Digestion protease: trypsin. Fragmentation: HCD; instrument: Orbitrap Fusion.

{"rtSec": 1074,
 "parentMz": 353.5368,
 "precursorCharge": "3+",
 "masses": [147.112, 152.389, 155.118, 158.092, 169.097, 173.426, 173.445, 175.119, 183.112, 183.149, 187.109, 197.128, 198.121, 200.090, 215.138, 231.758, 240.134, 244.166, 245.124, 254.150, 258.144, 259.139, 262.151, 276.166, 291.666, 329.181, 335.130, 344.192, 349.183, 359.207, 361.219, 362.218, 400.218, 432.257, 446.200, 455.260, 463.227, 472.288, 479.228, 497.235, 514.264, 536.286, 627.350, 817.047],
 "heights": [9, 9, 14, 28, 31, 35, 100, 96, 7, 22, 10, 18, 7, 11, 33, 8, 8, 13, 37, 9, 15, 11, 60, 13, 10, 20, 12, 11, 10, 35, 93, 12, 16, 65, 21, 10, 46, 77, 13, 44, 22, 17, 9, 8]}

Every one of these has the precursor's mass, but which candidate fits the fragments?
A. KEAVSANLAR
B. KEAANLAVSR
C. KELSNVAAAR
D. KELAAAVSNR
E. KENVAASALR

Best fit: B

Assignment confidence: secure, 99%
Fragment matches:
- 158.09: y1-NH3
- 169.10: internal VS-H2O
- 175.12: y1
- 187.11: internal VS
- 240.13: b2-H2O
- 245.12: y2-NH3
- 258.14: b2
- 262.15: y2
- 329.18: b3
- 344.19: y3-NH3
- 361.22: y3
- 400.22: b4
- 432.26: y4
- 497.24: b5-NH3
- 514.26: b5
- 627.35: b6